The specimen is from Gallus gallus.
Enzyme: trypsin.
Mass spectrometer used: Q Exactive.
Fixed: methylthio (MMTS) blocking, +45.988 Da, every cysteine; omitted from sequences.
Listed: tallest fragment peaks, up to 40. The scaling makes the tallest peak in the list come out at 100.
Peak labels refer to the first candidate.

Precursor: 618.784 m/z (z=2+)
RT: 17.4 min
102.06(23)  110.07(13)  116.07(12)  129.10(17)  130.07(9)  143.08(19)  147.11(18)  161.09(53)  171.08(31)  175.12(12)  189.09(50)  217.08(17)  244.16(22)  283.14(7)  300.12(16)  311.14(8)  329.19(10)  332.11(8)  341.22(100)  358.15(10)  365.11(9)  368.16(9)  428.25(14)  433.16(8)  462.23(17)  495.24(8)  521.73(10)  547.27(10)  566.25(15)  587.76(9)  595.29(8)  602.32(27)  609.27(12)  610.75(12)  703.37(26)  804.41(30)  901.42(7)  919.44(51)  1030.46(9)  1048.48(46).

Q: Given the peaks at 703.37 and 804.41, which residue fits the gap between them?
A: A difference of 101.04 is observed; it matches threonine (T), residue mass 101.05.

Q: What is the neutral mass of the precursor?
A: 1235.553 Da, i.e. (m/z − 1.00728) × 2.

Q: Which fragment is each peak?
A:
ion	m/z
y2	244.16
y3	341.22
y4	428.25
y6	602.32
y7	703.37
y8	804.41
y9	919.44
y10	1048.48
b2	189.09
b4	433.16
y1-18	129.10
y9-18	901.42
y10-18	1030.46
b2-18	171.08
b3-18	300.12
a2	161.09
SED internal	332.11
imm. E	102.06

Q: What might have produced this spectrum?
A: TSEDTTSSSPPK (confidence 99%)

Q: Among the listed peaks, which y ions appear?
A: y2, y3, y4, y6, y7, y8, y9 and y10.

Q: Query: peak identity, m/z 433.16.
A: The signal at m/z 433.16 is annotated b4: the first 4 residues (TSED), charge 1+.